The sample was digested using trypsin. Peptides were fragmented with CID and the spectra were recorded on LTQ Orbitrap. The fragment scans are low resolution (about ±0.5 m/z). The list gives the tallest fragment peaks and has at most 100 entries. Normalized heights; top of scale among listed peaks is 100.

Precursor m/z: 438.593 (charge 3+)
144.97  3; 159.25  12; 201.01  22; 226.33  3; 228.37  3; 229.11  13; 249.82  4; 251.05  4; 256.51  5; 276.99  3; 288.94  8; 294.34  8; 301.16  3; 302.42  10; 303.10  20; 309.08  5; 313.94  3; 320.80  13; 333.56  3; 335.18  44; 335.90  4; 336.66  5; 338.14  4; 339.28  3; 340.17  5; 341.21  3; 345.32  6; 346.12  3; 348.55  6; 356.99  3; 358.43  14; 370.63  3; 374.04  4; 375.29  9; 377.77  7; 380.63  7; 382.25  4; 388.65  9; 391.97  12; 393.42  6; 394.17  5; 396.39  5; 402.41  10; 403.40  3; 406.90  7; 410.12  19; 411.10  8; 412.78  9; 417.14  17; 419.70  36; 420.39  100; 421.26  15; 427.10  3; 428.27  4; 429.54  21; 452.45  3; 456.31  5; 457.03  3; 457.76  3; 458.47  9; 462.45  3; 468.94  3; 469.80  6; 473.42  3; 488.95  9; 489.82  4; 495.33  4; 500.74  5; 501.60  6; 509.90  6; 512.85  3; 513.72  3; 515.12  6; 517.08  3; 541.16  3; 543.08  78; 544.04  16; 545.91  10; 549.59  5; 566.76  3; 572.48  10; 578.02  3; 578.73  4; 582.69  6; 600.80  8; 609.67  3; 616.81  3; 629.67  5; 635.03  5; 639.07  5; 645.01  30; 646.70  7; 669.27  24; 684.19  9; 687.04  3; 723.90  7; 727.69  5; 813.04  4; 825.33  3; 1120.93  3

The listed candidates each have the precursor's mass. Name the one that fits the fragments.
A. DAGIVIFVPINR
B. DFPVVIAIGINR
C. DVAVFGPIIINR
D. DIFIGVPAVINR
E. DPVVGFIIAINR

Choose D, DIFIGVPAVINR.

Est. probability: 99%
Peak identities: 201.01 [a2]; 229.11 [b2]; 288.94 [y2]; 335.18 [y6(2+)]; 469.80 [y9(2+)]; 488.95 [b4]; 489.82 [b4+i]; 543.08 [y10(2+)]; 572.48 [y5]; 645.01 [b6]; 669.27 [y6]; 825.33 [y8]